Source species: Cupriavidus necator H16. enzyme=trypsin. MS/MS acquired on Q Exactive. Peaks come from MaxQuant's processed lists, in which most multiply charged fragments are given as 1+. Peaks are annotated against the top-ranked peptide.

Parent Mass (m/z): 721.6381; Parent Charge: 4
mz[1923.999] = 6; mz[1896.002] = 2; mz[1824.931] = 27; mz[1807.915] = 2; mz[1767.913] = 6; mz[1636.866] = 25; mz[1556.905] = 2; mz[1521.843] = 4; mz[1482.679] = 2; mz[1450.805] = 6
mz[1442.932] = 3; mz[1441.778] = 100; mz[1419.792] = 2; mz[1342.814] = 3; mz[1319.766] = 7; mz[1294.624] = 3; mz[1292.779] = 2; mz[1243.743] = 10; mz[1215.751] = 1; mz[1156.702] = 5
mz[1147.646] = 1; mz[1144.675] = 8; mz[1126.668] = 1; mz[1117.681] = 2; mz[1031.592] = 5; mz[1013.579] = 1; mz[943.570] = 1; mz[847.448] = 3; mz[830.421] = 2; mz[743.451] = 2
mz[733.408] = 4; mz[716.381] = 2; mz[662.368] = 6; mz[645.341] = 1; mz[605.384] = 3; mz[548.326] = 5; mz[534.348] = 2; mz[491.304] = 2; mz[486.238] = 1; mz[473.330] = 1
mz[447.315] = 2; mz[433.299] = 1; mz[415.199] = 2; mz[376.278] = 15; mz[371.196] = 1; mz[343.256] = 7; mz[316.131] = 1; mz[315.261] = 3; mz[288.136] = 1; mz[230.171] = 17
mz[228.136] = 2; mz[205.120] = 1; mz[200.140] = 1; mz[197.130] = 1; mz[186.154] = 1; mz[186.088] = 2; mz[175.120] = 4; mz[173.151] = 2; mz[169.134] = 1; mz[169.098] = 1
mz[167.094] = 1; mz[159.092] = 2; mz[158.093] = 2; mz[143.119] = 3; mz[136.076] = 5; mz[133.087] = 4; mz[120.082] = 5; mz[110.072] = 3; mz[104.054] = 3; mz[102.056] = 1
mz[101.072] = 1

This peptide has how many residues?
Residues: 20.

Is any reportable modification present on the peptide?
Yes. Modification entry: a TMT 6/10/11-plex tag on the N-terminus, a TMT 6/10/11-plex tag on K4 and a TMT 6/10/11-plex tag on K20.

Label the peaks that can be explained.
imm E = 102.056; imm M = 104.054; imm Y = 136.076; whole tag = 230.171; a1 = 315.261; b1 = 343.256; y1 = 376.278; y2 = 491.304; y3 = 548.326; y4-NH3 = 645.341; y4 = 662.368; y5-NH3 = 716.381; y5 = 733.408; y6-NH3 = 830.421; y6 = 847.448; b6 = 1156.702; b7 = 1319.766; b8 = 1450.805; b9 = 1521.843; b10 = 1636.866; b11 = 1767.913; b12-NH3 = 1807.915; b12 = 1824.931; a13 = 1896.002; b13 = 1923.999

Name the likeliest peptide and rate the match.
1. [TMT6plex]-IPTK[TMT6plex]EEYMADMGVLNANGDK[TMT6plex], firm

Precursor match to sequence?
Against the calculated m/z of 721.6354, the error is +3.7 ppm.

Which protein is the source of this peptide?
Aconitate hydratase B (acnB, Q0K3Q9), residues 822 to 841.

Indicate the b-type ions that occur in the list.
b1, b6, b7, b8, b9, b10, b11, b12 and b13.

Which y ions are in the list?
y1, y2, y3, y4, y5 and y6.